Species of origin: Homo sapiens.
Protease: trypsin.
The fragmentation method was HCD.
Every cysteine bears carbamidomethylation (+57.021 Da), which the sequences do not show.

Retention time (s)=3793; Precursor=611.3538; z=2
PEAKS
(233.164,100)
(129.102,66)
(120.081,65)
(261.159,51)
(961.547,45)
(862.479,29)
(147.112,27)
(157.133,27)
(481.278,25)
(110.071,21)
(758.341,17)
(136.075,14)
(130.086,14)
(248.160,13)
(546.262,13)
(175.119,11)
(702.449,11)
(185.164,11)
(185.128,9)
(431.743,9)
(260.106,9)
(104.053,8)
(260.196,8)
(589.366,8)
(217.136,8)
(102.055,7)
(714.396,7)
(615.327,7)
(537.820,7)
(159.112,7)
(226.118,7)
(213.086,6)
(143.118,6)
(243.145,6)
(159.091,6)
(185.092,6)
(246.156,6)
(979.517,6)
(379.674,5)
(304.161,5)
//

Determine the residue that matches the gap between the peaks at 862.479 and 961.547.
Delta = 99.068; match: valine (V) (residue mass 99.068).

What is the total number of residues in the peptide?
The peptide is 10 residues long.

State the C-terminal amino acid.
Lysine [K].

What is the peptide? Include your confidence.
FIVCLNKVTK (near certain)

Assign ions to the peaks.
120.08 (immonium F), 129.10 (y1-18), 130.09 (y1-17), 147.11 (y1), 233.16 (a2), 243.15 (int(NK)), 248.16 (y2), 260.11 (int(VC)), 261.16 (b2), 431.74 (y7^2), 481.28 (y8^2), 537.82 (y9^2), 589.37 (y5), 615.33 (b5-18), 702.45 (y6), 862.48 (y7), 961.55 (y8)

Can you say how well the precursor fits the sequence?
The expected m/z is 611.3548, making the error -1.7 ppm.

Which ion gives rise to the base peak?
m/z 233.164 corresponds to a2, i.e. the first 2 residues (FI), charge 1+, minus CO.

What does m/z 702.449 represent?
m/z 702.449, ion y6, the last 6 residues (LNKVTK), charge 1+.